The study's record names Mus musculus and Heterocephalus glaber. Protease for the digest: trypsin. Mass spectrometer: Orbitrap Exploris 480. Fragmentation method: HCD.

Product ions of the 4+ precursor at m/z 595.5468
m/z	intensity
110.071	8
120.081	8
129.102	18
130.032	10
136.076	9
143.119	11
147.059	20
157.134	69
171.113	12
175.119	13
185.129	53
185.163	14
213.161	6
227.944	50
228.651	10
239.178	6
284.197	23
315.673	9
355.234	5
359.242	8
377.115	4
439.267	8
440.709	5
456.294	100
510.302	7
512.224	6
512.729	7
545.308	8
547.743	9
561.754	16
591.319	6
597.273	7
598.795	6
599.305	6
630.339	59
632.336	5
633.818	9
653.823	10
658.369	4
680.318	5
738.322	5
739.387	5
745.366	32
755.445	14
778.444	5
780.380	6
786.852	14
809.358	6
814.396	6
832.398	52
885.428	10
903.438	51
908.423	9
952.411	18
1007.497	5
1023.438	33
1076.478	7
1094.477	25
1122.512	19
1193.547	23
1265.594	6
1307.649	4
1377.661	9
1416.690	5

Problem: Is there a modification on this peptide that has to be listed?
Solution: Yes: propionamide on C19.

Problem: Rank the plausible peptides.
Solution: AIVAGDEVAHEVDAVASDC(pam)PALR
Est. probability: 0.90
Close rivals: n/a

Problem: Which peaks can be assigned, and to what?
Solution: 175.12: y1; 359.24: y3; 456.29: y4; 228.65: y4(2+); 630.34: y5; 315.67: y5(2+); 745.37: y6; 832.40: y7; 903.44: y8; 1416.69: y13; 185.13: b2; 284.20: b3; 355.23: b4; 653.82: b13(2+); 1377.66: b14; 439.27: y4-NH3; 814.40: y7-H2O; 885.43: y8-H2O; 157.13: a2; 143.12: int VA-CO; 171.11: int VA; 213.16: int IV; 377.12: int SDC(pam); 110.07: immonium H

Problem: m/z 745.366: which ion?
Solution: The ion y6 accounts for m/z 745.366: the last 6 residues (DCPALR), charge 1+.

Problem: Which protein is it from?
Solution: medium-chain acyl-CoA ligase (ACSM2A, A0A0P6J0N2, Heterocephalus glaber), residues 156 to 178.

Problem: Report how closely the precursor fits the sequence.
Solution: The error is +1.9 ppm, given a calculated m/z of 595.5457.